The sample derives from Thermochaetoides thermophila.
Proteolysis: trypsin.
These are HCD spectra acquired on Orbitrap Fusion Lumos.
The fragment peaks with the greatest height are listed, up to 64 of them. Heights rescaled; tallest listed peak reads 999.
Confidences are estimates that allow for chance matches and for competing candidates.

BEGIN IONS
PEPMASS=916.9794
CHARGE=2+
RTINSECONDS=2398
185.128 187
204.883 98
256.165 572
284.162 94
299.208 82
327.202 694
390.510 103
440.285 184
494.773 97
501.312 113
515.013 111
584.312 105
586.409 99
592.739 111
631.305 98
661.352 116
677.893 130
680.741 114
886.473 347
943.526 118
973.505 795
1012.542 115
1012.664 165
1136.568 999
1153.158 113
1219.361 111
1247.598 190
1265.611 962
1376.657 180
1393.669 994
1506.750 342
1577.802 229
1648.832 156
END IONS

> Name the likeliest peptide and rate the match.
{"AIAALQEYSANEANVLR": 0.99}

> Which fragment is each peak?
- 185.128: b2
- 256.165: b3
- 299.208: a4
- 327.202: b4
- 440.285: b5
- 501.312: y4
- 886.473: y8
- 973.505: y9
- 1136.568: y10
- 1247.598: y11-H2O
- 1265.611: y11
- 1393.669: y12
- 1506.750: y13
- 1577.802: y14
- 1648.832: y15

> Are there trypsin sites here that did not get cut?
None present.

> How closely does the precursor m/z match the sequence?
Referenced to the computed m/z of 916.9787, the error is +0.8 ppm.